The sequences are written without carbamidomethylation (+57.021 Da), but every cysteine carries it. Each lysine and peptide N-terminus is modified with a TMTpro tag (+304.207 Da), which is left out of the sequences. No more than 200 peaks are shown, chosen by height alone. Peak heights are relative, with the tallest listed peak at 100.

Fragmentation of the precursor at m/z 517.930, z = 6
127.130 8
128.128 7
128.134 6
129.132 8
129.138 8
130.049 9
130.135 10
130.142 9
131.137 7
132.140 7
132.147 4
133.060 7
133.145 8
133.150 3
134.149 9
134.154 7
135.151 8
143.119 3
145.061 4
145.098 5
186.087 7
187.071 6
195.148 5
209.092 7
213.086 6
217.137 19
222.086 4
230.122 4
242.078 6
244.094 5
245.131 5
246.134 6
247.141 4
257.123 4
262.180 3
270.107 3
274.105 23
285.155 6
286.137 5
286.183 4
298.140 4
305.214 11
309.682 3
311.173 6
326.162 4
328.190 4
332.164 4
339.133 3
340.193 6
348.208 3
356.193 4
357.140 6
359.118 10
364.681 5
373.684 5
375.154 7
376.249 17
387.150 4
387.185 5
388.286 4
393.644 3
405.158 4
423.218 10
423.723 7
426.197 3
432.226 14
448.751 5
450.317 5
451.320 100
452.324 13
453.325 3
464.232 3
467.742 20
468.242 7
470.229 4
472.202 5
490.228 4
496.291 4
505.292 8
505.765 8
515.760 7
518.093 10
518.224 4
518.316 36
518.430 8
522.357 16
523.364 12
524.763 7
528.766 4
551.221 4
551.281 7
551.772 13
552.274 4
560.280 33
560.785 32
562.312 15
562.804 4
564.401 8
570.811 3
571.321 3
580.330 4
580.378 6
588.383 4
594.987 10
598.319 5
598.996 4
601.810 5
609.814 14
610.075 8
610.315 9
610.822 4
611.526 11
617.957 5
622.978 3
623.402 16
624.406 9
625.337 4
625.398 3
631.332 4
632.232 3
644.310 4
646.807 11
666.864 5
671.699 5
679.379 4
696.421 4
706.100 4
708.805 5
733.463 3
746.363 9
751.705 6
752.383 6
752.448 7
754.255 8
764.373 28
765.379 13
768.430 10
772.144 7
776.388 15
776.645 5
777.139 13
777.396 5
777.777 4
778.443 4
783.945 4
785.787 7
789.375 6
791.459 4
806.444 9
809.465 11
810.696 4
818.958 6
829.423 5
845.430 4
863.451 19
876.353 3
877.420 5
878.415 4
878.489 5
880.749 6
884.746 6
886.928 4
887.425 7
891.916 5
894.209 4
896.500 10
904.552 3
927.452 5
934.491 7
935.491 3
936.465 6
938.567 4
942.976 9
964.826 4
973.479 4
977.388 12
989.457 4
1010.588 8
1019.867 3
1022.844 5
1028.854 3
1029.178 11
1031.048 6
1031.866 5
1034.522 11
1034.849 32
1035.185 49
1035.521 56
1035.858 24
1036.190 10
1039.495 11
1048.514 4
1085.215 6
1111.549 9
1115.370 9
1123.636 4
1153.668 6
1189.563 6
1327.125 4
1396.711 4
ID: AEGSDVANAVLDGADCIMLSGETAK (confidence 99%)
Formula: C117[13C]14H218N30[15N]4O47S2; Calculated mass: 3101.5506 Da; Bond coverage: 15 of 24; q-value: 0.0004; Protein's organism: Homo sapiens; Precursor neutral mass: 3101.536 Da
Matched peaks:
ion	m/z
y_1	451.320
y_2	522.357
y_3	623.402
y_4	752.448
y_5	809.465
y_6	896.500
y_6++	448.751
y_8++	570.811
y_15++	942.976
b_1	376.249
b_2	505.292
b_3	562.312
b_5	764.373
b_6	863.451
b_7	934.491
b_8	1048.514
y_5-H2O	791.459
y_6-H2O	878.489
y_7-H2O++	496.291
y_10-NH3	1396.711
y_14-H2O++	877.420
y_19-H2O++	1111.549
b_4-H2O	631.332
b_5-H2O	746.363
b_6-H2O	845.430
p+++	1034.849
int DGA	244.094
int ANA	257.123
int EGS	274.105
int VAN	285.155
int DVA	286.137
int MLS	332.164
int VANA	356.193
int DGAD	359.118
int SGET	375.154
int LSGE	387.185
tag ion	305.214
tag reporter	127.130
tag reporter	128.128
tag reporter	128.134
tag reporter	129.132
tag reporter	129.138
tag reporter	130.135
tag reporter	130.142
tag reporter	131.137
tag reporter	132.140
tag reporter	132.147
tag reporter	133.145
tag reporter	133.150
tag reporter	134.149
tag reporter	134.154
tag reporter	135.151
y_1 isotope	452.324
y_1 2nd isotope	453.325
y_2 isotope	523.364
y_3 isotope	624.406
b_5 isotope	765.379
b_7 isotope	935.491
p+++ isotope	1035.185
p+++ 2nd isotope	1035.521
p+++ 3rd isotope	1035.858

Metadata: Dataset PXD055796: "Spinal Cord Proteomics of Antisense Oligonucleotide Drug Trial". Sampled organism(s): Homo sapiens. The sample: run type: fraction series; material: spinal cord tissue; extract: high-pH reversed-phase peptide fraction; fraction: 62. Digestion protease: trypsin. Note that the data were acquired on Orbitrap Astral with HCD fragmentation.